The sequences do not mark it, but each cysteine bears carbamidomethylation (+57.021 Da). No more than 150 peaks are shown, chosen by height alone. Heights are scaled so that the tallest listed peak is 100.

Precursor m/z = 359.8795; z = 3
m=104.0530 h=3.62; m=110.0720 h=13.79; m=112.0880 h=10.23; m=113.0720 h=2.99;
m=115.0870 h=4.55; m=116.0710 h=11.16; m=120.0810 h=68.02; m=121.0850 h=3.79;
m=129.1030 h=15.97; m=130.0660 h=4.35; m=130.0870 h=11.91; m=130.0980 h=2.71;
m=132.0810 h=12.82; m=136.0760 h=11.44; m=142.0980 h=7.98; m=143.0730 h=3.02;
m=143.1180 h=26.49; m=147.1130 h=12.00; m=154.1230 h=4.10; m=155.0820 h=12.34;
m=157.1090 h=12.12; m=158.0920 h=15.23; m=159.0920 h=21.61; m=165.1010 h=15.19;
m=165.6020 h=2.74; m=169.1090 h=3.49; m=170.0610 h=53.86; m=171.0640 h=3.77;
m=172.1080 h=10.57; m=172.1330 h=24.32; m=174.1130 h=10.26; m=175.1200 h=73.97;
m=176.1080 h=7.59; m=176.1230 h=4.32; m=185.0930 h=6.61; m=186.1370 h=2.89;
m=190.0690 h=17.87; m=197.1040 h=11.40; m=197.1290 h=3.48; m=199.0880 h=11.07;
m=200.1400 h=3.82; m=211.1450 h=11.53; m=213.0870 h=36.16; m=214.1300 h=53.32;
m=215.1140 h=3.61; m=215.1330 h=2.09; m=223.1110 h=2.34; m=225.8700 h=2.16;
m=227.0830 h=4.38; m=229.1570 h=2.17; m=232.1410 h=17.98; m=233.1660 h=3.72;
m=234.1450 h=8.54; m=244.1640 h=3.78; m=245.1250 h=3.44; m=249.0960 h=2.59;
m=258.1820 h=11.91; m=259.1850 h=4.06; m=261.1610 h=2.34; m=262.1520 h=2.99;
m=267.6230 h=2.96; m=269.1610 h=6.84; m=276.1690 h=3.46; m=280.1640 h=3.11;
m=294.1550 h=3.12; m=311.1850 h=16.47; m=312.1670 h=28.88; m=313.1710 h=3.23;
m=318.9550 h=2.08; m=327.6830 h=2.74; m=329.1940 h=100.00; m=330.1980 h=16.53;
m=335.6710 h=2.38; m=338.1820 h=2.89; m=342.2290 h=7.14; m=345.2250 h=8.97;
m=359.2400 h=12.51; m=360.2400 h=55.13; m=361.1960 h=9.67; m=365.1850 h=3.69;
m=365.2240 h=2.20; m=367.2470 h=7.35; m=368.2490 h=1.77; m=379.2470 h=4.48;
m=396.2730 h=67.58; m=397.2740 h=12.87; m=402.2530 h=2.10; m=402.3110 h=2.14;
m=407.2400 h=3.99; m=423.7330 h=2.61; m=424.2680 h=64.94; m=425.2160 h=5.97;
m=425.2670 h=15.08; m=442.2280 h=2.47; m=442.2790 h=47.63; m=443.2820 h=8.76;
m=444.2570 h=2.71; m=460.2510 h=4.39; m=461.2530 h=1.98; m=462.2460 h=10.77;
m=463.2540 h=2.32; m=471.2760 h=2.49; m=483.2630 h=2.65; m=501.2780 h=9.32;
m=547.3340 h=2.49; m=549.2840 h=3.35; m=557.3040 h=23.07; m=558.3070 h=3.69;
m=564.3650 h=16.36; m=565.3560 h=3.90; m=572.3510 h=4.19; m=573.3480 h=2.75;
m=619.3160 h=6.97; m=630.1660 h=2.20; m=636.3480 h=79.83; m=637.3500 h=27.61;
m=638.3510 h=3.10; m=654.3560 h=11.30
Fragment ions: 175.1200 is y1; 232.1410 is y2; 329.1940 is y3; 165.1010 is y3(2+); 442.2790 is y4; 557.3040 is y5; 654.3560 is y6; 327.6830 is y6(2+); 214.1300 is b2; 311.1850 is b3; 424.2680 is b4; 261.1610 is b5(2+); 636.3480 is b6; 157.1090 is y1-H2O; 158.0920 is y1-NH3; 215.1140 is y2-NH3; 312.1670 is y3-NH3; 197.1040 is b2-NH3; 294.1550 is b3-NH3; 407.2400 is b4-NH3; 619.3160 is b6-NH3; 186.1370 is a2; 396.2730 is a4; 155.0820 is internal GP; 185.0930 is internal PD-CO; 211.1450 is internal PL; 213.0870 is internal PD; 112.0880 is imm. R-NH3; 165.6020 is y3(2+) isotope; 176.1230 is y1 isotope; 215.1330 is b2 isotope; 313.1710 is y3-NH3 isotope; 330.1980 is y3 isotope; 397.2740 is a4 isotope; 425.2670 is b4 isotope; 443.2820 is y4 isotope; 558.3070 is y5 isotope; 637.3500 is b6 isotope; 638.3510 is b6 2nd isotope
Interpretation: RGPLPDLPGR
Est. probability: 0.90
Modified residues: none; Chemical formula: C47H80N16O13; Bonds covered: 8 of 9; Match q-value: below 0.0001; Taxon: Neurospora crassa; Precursor neutral mass: 1076.617 Da; Order taken from the database: R1-G2

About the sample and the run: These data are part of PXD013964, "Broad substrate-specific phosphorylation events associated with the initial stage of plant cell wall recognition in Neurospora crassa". In terms of species, the sample is from Neurospora crassa. Recorded for this sample: strain: FGSC 2489; genotype: wild type; medium: Vogel's salts, pre-grown on 2% sucrose; treatment: D-xylose; dose: 2 mM; time: 2 minute. Proteins were subjected to digestion with trypsin. Instrument for these spectra: Q Exactive.